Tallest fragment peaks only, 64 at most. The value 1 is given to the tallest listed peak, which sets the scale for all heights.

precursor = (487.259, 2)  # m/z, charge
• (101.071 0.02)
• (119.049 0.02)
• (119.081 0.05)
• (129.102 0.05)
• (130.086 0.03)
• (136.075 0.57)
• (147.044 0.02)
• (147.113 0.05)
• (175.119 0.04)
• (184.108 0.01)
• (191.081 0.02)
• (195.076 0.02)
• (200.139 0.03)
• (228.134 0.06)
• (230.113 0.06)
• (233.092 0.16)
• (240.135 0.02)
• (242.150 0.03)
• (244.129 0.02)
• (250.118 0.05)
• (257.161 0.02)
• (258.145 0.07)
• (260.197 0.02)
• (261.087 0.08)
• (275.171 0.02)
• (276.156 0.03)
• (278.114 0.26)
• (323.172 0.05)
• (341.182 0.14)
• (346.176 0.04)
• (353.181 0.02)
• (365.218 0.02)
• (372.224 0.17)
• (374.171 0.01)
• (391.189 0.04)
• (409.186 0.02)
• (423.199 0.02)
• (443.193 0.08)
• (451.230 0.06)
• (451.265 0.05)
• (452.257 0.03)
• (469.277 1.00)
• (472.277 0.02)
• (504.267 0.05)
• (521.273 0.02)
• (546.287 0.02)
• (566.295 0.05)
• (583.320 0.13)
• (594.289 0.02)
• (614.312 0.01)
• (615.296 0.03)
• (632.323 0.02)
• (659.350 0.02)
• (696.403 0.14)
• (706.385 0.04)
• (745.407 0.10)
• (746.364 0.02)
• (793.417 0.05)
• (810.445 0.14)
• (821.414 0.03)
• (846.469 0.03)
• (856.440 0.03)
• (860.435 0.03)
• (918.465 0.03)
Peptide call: YNLNPPQK
Match confidence: 99%
Mods: none
Protein: Uncharacterized protein (g.9398, A0A1B6GF29)
Residues: 80-87
Order not shown by the fragments: none
Assigned peaks: 101.07 = immonium Q, 129.10 = y1-18, 130.09 = y1-17, 136.08 = immonium Y, 147.11 = y1, 200.14 = NL-28 internal, 228.13 = NL internal, 250.12 = a2, 257.16 = y2-18, 258.15 = y2-17, 261.09 = b2-17, 275.17 = y2, 278.11 = b2, 323.17 = PPQ internal, 372.22 = y3, 374.17 = b3-17, 451.27 = y4-18, 469.28 = y4, 566.30 = y5-17, 583.32 = y5, 696.40 = y6, 793.42 = y7-17, 810.45 = y7

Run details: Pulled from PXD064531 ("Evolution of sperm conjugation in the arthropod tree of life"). Experimental condition: organism: Cuerna striata; material: spermatostyles (pooled from several males); extract: SDS-PAGE gel slice, in-gel tryptic digest; fraction: gel slice 4. Protein digestion was performed with trypsin. Acquisition instrument: Orbitrap Fusion Lumos.